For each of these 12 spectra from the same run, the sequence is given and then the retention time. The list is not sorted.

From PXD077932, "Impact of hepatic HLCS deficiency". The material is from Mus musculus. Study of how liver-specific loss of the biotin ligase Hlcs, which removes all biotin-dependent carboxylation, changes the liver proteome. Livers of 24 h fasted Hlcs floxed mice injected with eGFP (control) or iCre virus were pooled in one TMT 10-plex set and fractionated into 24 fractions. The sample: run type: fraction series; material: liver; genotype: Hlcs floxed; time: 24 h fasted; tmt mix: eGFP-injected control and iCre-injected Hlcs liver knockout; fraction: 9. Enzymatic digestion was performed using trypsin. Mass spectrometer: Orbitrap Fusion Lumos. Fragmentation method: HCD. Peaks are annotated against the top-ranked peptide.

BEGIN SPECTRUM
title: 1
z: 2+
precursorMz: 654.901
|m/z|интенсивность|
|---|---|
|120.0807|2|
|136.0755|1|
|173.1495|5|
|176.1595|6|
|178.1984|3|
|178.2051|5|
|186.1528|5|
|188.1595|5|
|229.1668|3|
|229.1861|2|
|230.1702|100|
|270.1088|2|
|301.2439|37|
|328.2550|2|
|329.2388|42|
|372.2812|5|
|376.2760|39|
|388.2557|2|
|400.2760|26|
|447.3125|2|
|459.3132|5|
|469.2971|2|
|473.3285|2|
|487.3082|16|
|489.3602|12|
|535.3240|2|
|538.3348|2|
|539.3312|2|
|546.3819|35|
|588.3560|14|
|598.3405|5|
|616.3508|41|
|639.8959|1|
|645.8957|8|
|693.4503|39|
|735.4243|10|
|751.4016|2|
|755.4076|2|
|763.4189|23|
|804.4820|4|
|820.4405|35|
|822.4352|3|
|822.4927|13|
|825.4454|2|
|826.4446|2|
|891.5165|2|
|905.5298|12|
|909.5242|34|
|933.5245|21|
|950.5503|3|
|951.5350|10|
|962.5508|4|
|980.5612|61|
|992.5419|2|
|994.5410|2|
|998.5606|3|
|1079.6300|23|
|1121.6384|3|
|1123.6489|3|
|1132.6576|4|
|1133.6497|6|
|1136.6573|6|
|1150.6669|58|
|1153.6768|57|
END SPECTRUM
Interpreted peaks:
376.2760,y1 +K[TMT6plex]
489.3602,y2 +L
546.3819,y3 +G
693.4503,y4 +F
822.4927,y5 +E
909.5242,y6 +S
980.5612,y7 +A
329.2388,b1 +[TMT6plex]-V
400.2760,b2 +A
487.3082,b3 +S
616.3508,b4 +E
763.4189,b5 +F
820.4405,b6 +G
933.5245,b7 +L
804.4820,y5-H2O
891.5165,y6-H2O
962.5508,y7-H2O
469.2971,b3-H2O
598.3405,b4-H2O
301.2439,a1
372.2812,a2
459.3132,a3
588.3560,a4
735.4243,a5
905.5298,a7
645.8957,p-H2O²⁺
120.0807,immonium F
230.1702,whole tag
Match: [TMT6plex]-VASEFGLK[TMT6plex]
Estimated confidence: 99%
Other contenders: nothing close
Elution time: 57.7 minutes

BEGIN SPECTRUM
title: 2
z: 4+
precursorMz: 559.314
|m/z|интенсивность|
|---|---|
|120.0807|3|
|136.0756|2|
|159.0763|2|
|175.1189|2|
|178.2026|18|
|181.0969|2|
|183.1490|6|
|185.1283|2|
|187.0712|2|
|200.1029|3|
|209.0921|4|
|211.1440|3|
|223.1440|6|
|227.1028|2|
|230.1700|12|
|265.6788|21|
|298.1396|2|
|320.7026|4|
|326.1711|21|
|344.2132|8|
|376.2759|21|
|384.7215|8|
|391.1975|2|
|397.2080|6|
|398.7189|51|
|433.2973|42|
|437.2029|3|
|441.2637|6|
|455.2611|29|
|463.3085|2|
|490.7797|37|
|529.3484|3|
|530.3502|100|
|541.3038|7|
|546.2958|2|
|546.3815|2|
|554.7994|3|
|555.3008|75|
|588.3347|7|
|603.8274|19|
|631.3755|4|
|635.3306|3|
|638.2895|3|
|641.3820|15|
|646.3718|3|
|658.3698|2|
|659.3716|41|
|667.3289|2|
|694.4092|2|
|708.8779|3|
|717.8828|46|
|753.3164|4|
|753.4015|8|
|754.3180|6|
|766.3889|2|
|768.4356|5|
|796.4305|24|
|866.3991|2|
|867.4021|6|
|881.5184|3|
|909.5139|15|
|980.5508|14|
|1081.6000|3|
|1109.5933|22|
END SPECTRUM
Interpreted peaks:
376.2759,y1 +K[TMT6plex]
433.2973,y2 +G
530.3502,y3 +P
265.6788,y3²⁺
344.2132,b1 +[TMT6plex]-N
441.2637,b2 +P
588.3347,b3 +F
659.3716,b4 +A
796.4305,b5 +H
398.7189,b5²⁺
909.5139,b6 +L
455.2611,b6²⁺
980.5508,b7 +A
490.7797,b7²⁺
1109.5933,b8 +E
555.3008,b8²⁺
603.8274,b9²⁺ +P
717.8828,b11²⁺ +LD
753.4015,b12²⁺ +A
641.3820,y4-NH3
546.2958,b8-H2O²⁺
708.8779,b11-H2O²⁺
631.3755,a4
768.4356,a5
881.5184,a6
1081.6000,a8
159.0763,internal DA-CO
183.1490,internal PL-CO
185.1283,internal LA
187.0712,internal DA
200.1029,internal AQ
209.0921,internal EP-H2O
211.1440,internal PL
227.1028,internal EP
298.1396,internal AEP
326.1711,internal PLD
397.2080,internal PLDA
120.0807,immonium F
230.1700,whole tag
Match: [TMT6plex]-NPFAHLAEPLDAAQPGK[TMT6plex]
Estimated confidence: 99%
Other contenders: nothing close
Elution time: 61.5 minutes

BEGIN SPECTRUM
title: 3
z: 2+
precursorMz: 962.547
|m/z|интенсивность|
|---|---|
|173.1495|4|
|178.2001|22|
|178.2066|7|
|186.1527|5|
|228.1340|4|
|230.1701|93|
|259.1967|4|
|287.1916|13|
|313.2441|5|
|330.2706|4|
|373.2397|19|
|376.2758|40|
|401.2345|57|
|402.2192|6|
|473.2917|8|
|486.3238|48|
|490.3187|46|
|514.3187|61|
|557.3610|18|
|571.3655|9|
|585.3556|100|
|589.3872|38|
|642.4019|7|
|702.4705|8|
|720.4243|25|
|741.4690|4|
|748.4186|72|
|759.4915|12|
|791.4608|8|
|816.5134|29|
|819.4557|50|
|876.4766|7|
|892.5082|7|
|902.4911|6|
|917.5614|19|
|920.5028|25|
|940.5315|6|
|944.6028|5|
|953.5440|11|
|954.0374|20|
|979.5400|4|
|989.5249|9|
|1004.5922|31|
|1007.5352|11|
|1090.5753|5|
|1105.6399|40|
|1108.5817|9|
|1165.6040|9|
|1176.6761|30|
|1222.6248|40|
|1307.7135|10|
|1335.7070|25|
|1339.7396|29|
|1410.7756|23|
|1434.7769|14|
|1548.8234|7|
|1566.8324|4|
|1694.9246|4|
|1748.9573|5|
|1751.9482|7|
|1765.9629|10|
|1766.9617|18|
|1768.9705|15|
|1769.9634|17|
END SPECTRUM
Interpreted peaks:
376.2758,y1 +K[TMT6plex]
490.3187,y2 +N
589.3872,y3 +V
702.4705,y4 +I
759.4915,y5 +G
816.5134,y6 +G
917.5614,y7 +T
1004.5922,y8 +S
1105.6399,y9 +T
1176.6761,y10 +A
1339.7396,y11 +Y
1410.7756,y12 +A
287.1916,b1 +[TMT6plex]-G
401.2345,b2 +N
514.3187,b3 +L
585.3556,b4 +A
748.4186,b5 +Y
819.4557,b6 +A
920.5028,b7 +T
1007.5352,b8 +S
1108.5817,b9 +T
1165.6040,b10 +G
1222.6248,b11 +G
1335.7070,b12 +I
1434.7769,b13 +V
1548.8234,b14 +N
473.2917,y2-NH3
902.4911,b7-H2O
989.5249,b8-H2O
1090.5753,b9-H2O
259.1967,a1
373.2397,a2
486.3238,a3
557.3610,a4
720.4243,a5
791.4608,a6
892.5082,a7
979.5400,a8
1307.7135,a12
953.5440,p-H2O²⁺
954.0374,p-NH3²⁺
228.1340,internal NL
230.1701,whole tag
Match: [TMT6plex]-GNLAYATSTGGIVNK[TMT6plex]
Estimated confidence: 99%
Other contenders: nothing close
Elution time: 53.9 minutes

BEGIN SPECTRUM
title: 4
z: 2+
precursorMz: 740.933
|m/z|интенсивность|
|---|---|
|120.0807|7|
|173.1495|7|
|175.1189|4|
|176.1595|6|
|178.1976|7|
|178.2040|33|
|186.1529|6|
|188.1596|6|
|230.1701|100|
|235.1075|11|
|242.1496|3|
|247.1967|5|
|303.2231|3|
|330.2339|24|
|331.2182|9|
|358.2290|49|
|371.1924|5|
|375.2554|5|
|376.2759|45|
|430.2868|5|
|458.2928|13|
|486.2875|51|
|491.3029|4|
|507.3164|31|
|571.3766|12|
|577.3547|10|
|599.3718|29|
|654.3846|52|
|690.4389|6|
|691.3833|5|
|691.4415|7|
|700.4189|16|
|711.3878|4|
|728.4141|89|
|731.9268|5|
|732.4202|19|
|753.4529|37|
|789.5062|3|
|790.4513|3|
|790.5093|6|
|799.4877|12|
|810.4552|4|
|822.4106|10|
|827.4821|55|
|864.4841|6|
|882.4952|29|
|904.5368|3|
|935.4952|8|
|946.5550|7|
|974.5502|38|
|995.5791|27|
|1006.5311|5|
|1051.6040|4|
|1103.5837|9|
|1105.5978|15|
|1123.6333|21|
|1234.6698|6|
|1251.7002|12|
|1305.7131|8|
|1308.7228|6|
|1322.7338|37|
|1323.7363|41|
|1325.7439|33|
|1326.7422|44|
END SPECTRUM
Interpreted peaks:
376.2759,y1 +K[TMT6plex]
507.3164,y2 +M
654.3846,y3 +F
753.4529,y4 +V
882.4952,y5 +E
995.5791,y6 +L
1123.6333,y7 +Q
358.2290,b1 +[TMT6plex]-Q
486.2875,b2 +Q
599.3718,b3 +L
728.4141,b4 +E
827.4821,b5 +V
974.5502,b6 +F
1105.5978,b7 +M
864.4841,y5-H2O
711.3878,b4-NH3
810.4552,b5-NH3
330.2339,a1
458.2928,a2
571.3766,a3
700.4189,a4
799.4877,a5
946.5550,a6
731.9268,p-H2O²⁺
732.4202,p-NH3²⁺
242.1496,internal QL
371.1924,internal QLE
120.0807,immonium F
230.1701,whole tag
Match: [TMT6plex]-QQLEVFMK[TMT6plex]
Estimated confidence: 99%
Other contenders: nothing close
Elution time: 61.1 minutes

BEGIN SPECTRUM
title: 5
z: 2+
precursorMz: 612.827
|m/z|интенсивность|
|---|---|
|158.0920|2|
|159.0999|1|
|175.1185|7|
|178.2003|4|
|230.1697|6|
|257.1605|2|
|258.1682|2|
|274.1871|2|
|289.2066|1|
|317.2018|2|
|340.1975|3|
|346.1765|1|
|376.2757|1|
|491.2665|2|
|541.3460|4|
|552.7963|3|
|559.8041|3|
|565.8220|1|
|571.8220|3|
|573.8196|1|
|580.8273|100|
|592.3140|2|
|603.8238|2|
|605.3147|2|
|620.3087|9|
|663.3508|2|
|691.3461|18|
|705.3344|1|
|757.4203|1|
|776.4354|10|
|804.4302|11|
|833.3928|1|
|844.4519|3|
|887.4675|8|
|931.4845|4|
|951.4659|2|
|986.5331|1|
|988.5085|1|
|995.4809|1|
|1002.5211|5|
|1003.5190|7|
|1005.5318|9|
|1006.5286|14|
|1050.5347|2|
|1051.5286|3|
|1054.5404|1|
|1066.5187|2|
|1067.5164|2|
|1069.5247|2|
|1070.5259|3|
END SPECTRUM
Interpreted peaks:
175.1185,y1 +R
274.1871,y2 +V
317.2018,b1 +[TMT6plex]-S
491.2665,b3 +SS
620.3087,b4 +E
691.3461,b5 +A
804.4302,b6 +I
951.4659,b7 +M[Oxidation]
1050.5347,b8 +V
158.0920,y1-NH3
257.1605,y2-NH3
541.3460,y5-CH4SO
757.4203,y7-CH4SO
844.4519,y8-CH4SO
887.4675,b7-CH4SO
986.5331,b8-CH4SO
289.2066,a1
592.3140,a4
663.3508,a5
776.4354,a6
580.8273,p-CH4SO²⁺
603.8238,p-H2O²⁺
230.1697,whole tag
Match: [TMT6plex]-SSSEAIM[Oxidation]VR
Estimated confidence: 99%
Other contenders: nothing close
Elution time: 27.7 minutes

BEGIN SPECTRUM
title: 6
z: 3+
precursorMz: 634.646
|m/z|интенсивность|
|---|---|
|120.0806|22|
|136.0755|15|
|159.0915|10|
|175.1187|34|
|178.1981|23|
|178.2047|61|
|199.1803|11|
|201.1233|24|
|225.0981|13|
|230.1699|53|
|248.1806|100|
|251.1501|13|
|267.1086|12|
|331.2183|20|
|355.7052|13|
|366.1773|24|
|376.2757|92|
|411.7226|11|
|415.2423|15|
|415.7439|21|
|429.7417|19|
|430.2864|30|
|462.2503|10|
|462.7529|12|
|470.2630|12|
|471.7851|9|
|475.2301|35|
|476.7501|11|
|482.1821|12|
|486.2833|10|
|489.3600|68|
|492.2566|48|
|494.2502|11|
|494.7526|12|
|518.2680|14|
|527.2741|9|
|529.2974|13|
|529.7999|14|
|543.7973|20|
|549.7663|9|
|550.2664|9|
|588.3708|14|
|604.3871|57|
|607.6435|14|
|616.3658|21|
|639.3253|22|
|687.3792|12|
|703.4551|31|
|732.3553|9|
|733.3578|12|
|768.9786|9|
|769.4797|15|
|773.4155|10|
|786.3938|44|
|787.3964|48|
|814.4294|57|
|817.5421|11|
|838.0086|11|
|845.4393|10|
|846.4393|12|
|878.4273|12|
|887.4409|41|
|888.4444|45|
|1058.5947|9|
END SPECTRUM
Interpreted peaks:
175.1187,y1 +R
492.2566,y4 +PGY
639.3253,y5 +F
786.3938,y6 +F
887.4409,y7 +T
331.2183,b1 +[TMT6plex]-T
430.2864,b2 +V
616.3658,b3 +W
878.4273,b5 +M[Oxidation]D
475.2301,y4-NH3
814.4294,b5-CH4SO
549.7663,b7-H2O²⁺
588.3708,a3
120.0806,immonium F
136.0755,immonium Y
159.0915,immonium W
230.1699,whole tag
550.2664,b7-H2O²⁺ iso1
888.4444,y7 iso1
Match: [TMT6plex]-TVWM[Oxidation]DHTFFPGYR
Estimated confidence: 99%
Other contenders: nothing close
Elution time: 62.1 minutes

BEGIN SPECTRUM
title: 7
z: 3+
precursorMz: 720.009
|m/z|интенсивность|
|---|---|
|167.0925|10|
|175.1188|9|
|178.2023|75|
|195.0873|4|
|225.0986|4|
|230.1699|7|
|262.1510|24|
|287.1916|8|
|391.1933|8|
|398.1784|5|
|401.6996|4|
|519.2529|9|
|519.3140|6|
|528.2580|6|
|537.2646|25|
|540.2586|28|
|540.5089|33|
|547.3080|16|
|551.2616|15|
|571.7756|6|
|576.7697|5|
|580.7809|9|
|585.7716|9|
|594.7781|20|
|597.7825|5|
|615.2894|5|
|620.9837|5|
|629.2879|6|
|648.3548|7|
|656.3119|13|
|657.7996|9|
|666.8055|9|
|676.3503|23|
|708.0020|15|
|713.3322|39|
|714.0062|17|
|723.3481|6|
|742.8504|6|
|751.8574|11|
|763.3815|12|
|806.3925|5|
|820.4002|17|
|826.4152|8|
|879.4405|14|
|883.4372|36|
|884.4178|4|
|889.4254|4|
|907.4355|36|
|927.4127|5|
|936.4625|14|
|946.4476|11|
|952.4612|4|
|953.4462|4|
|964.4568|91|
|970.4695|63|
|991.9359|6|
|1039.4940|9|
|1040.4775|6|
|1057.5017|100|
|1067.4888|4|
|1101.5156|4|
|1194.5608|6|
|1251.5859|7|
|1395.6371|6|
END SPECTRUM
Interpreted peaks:
175.1188,y1 +R
262.1510,y2 +S
391.1933,y3 +E
519.2529,y4 +Q
656.3119,y5 +H
713.3322,y6 +G
826.4152,y7 +L
883.4372,y8 +G
970.4695,y9 +S
1057.5017,y10 +S
1194.5608,y11 +H
597.7825,y11²⁺
1251.5859,y12 +G
1395.6371,y14 +GS
287.1916,b1 +[TMT6plex]-G
547.3080,b3 +PY
676.3503,b4 +E
763.3815,b5 +S
820.4002,b6 +G
907.4355,b7 +S
964.4568,b8 +G
1101.5156,b9 +H
551.2616,b9²⁺
594.7781,b10²⁺ +S
666.8055,b12²⁺ +SG
723.3481,b13²⁺ +L
751.8574,b14²⁺ +G
884.4178,b16²⁺ +HQ
952.4612,y9-H2O
953.4462,y9-NH3
1039.4940,y10-H2O
1040.4775,y10-NH3
927.4127,y18-H2O²⁺
889.4254,b7-H2O
946.4476,b8-H2O
585.7716,b10-H2O²⁺
629.2879,b11-H2O²⁺
657.7996,b12-H2O²⁺
742.8504,b14-H2O²⁺
519.3140,a3
648.3548,a4
879.4405,a7
936.4625,a8
714.0062,p-H2O³⁺
167.0925,internal GH-CO
195.0873,internal GH
225.0986,internal HS
230.1699,whole tag
Match: [TMT6plex]-GPYESGSGHSSGLGHQESR
Estimated confidence: 99%
Other contenders: nothing close
Elution time: 19.5 minutes

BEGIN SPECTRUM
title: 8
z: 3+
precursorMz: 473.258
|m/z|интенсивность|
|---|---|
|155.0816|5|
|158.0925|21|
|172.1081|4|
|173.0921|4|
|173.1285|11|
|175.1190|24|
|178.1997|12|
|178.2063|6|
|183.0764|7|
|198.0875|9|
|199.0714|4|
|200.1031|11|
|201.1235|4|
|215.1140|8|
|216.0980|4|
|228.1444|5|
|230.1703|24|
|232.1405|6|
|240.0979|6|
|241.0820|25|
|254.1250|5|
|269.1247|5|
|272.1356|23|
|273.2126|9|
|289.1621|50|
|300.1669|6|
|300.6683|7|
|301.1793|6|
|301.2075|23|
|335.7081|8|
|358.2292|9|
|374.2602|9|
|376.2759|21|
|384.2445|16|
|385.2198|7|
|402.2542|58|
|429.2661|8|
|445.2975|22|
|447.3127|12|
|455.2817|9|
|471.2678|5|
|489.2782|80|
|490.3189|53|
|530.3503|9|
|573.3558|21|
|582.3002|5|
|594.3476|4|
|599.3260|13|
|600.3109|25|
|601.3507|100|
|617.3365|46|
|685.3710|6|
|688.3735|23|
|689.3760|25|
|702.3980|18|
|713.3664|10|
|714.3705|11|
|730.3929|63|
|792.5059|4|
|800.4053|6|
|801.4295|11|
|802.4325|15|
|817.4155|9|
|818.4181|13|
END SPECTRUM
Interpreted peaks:
175.1190,y1 +R
232.1405,y2 +G
289.1621,y3 +G
489.2782,y5 +SL
617.3365,y6 +Q
688.3735,y7 +A
817.4155,y8 +E
301.2075,b1 +[TMT6plex]-A
402.2542,b2 +T
601.3507,b4 +AQ
730.3929,b5 +E
801.4295,b6 +A
158.0925,y1-NH3
215.1140,y2-NH3
272.1356,y3-NH3
385.2198,y4-NH3
471.2678,y5-H2O
599.3260,y6-H2O
600.3109,y6-NH3
300.1669,y6-H2O²⁺
384.2445,b2-H2O
455.2817,b3-H2O
713.3664,b5-NH3
273.2126,a1
374.2602,a2
445.2975,a3
573.3558,a4
702.3980,a5
155.0816,internal TA-H2O
172.1081,internal AQ-CO
173.0921,internal TA
173.1285,internal SL-CO
198.0875,internal QS-H2O
200.1031,internal AQ
201.1235,internal SL
216.0980,internal QS
230.1703,whole tag
Match: [TMT6plex]-ATAQEAQSLGGR
Estimated confidence: 99%
Other contenders: nothing close
Elution time: 29.6 minutes

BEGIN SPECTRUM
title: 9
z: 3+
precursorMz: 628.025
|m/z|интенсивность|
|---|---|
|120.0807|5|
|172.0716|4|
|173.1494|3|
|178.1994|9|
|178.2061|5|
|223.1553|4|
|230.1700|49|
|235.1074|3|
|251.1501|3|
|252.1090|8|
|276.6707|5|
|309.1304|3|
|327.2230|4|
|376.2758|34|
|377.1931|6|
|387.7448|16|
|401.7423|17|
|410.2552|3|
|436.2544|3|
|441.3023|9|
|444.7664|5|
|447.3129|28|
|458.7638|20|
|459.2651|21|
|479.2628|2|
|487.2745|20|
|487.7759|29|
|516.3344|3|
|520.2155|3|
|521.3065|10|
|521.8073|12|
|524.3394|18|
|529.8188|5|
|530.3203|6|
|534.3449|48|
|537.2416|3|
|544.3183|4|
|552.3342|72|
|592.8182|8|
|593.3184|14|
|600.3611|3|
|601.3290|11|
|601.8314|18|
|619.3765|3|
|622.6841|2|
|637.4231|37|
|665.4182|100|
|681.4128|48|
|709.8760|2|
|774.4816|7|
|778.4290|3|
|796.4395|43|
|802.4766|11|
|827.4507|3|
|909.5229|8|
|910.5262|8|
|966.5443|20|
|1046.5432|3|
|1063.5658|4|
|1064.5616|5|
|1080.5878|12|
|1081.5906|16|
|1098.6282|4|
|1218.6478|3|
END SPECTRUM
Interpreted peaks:
376.2758,y1 +K[TMT6plex]
447.3129,y2 +A
534.3449,y3 +S
681.4128,y4 +F
796.4395,y5 +D
909.5229,y6 +L
966.5443,y7 +G
1080.5878,y8 +N
778.4290,y12²⁺
327.2230,b1 +[TMT6plex]-P
552.3342,b3 +PQ
665.4182,b4 +L
802.4766,b5 +H
401.7423,b5²⁺
458.7638,b6²⁺ +N
487.2745,b7²⁺ +G
601.3290,b9²⁺ +LD
516.3344,y3-H2O
1063.5658,y8-NH3
592.8182,b9-NH3²⁺
524.3394,a3
637.4231,a4
774.4816,a5
172.0716,internal NG
223.1553,internal LH-CO
235.1074,internal FS
251.1501,internal LH
252.1090,internal HN
309.1304,internal HNG
120.0807,immonium F
230.1700,whole tag
459.2651,b6²⁺ iso1
910.5262,y6 iso1
1064.5616,y8-NH3 iso1
Match: [TMT6plex]-PPQLHNGLDFSAK[TMT6plex]
Estimated confidence: 99%
Other contenders: nothing close
Elution time: 54.8 minutes

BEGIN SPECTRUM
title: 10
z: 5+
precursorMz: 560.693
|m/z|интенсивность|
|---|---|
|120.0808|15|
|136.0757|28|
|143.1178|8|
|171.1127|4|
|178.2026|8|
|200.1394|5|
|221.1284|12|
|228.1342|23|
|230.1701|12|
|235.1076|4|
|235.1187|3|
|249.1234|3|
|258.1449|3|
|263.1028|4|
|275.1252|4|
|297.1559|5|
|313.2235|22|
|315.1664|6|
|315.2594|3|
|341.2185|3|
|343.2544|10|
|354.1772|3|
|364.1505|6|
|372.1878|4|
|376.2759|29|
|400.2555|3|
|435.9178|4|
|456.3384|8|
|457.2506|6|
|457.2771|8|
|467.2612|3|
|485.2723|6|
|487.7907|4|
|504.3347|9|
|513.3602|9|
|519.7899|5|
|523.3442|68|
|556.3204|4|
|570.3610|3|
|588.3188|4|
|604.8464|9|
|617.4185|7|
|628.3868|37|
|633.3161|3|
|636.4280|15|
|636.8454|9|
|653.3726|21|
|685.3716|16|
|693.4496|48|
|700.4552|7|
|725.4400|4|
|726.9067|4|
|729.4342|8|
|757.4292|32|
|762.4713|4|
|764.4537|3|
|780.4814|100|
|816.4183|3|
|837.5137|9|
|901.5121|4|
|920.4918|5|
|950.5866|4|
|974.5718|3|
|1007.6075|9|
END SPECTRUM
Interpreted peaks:
376.2759,y1 +K[TMT6plex]
504.3347,y2 +Q
617.4185,y3 +I
764.4537,y4 +M[Oxidation]
901.5121,y5 +H
519.7899,y6²⁺ +H
588.3188,y7²⁺ +H
636.8454,y8²⁺ +P
685.3716,y9²⁺ +P
457.2506,y9³⁺
816.4183,y11²⁺ +DF
343.2544,b1 +[TMT6plex]-L
456.3384,b2 +L
513.3602,b3 +G
628.3868,b4 +D
757.4292,b5 +E
920.4918,b6 +Y
700.4552,y4-CH4SO
837.5137,y5-CH4SO
974.5718,y6-CH4SO
487.7907,y6-CH4SO²⁺
556.3204,y7-CH4SO²⁺
604.8464,y8-CH4SO²⁺
653.3726,y9-CH4SO²⁺
315.2594,a1
729.4342,a5
364.1505,internal TFD
120.0808,immonium F
136.0757,immonium Y
230.1701,whole tag
Match: [TMT6plex]-LLGDEYTFDFPPHHHM[Oxidation]IQK[TMT6plex]
Estimated confidence: 99%
Other contenders: nothing close
Elution time: 59.5 minutes

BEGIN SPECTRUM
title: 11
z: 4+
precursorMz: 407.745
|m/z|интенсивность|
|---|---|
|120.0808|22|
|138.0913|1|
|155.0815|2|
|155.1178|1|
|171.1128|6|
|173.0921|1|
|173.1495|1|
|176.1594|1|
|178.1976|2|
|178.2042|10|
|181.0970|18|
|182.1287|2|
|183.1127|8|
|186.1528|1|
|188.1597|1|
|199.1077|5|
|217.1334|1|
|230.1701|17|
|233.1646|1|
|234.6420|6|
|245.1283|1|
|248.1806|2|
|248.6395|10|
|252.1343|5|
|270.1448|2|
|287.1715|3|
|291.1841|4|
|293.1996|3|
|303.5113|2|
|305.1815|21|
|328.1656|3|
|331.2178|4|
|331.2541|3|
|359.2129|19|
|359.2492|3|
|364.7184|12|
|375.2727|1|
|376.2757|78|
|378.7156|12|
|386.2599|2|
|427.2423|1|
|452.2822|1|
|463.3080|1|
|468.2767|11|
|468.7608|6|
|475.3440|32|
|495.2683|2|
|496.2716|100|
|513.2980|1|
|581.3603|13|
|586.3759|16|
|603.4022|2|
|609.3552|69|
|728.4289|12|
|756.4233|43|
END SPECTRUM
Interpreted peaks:
376.2757,y1 +K[TMT6plex]
475.3440,y2 +V
603.4022,y3 +Q
359.2129,b1 +[TMT6plex]-E
496.2716,b2 +H
248.6395,b2²⁺
609.3552,b3 +L
305.1815,b3²⁺
756.4233,b4 +F
378.7156,b4²⁺
427.2423,b5²⁺ +P
359.2492,y1-NH3
586.3759,y3-NH3
468.7608,b6-H2O²⁺
331.2178,a1
468.2767,a2
581.3603,a3
728.4289,a4
155.0815,internal TA-H2O
171.1128,internal PT-CO
173.0921,internal TA
181.0970,internal PT-H2O
199.1077,internal PT
217.1334,internal FP-CO
245.1283,internal FP
252.1343,internal PTA-H2O
270.1448,internal PTA
495.2683,internal HLFP
120.0808,immonium F
230.1701,whole tag
Match: [TMT6plex]-EHLFPTAQVK[TMT6plex]
Estimated confidence: 99%
Other contenders: nothing close
Elution time: 50.8 minutes

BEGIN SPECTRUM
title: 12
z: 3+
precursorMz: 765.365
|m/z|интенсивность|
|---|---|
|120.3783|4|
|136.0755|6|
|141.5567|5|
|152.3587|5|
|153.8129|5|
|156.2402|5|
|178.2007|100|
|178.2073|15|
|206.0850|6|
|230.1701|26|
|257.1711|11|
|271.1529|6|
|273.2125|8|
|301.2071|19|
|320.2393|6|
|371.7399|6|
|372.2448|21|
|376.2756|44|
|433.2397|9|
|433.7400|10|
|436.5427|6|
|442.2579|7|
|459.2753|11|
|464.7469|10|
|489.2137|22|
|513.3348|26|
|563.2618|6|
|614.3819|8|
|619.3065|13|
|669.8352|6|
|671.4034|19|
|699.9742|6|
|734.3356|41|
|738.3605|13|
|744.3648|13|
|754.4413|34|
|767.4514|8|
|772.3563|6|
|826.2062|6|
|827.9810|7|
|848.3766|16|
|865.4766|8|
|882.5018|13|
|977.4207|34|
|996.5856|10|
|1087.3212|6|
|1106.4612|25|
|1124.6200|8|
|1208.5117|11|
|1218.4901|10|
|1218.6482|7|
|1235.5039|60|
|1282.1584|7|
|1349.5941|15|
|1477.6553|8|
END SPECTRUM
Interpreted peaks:
376.2756,y1 +K[TMT6plex]
513.3348,y2 +H
257.1711,y2²⁺
614.3819,y3 +T
671.4034,y4 +G
301.2071,b1 +[TMT6plex]-A
372.2448,b2 +A
459.2753,b3 +S
619.3065,b4 +C[Carbamidomethyl]
734.3356,b5 +D
848.3766,b6 +N
977.4207,b7 +E
1106.4612,b8 +E
1235.5039,b9 +E
754.4413,y5-CH4SO
882.5018,y6-CH4SO
464.7469,y6-H2O²⁺
1124.6200,y8-CH4SO
273.2125,a1
230.1701,whole tag
Match: [TMT6plex]-AASC[Carbamidomethyl]DNEEEIQM[Oxidation]GTHK[TMT6plex]
Estimated confidence: 99%
Other contenders: nothing close
Elution time: 30.7 minutes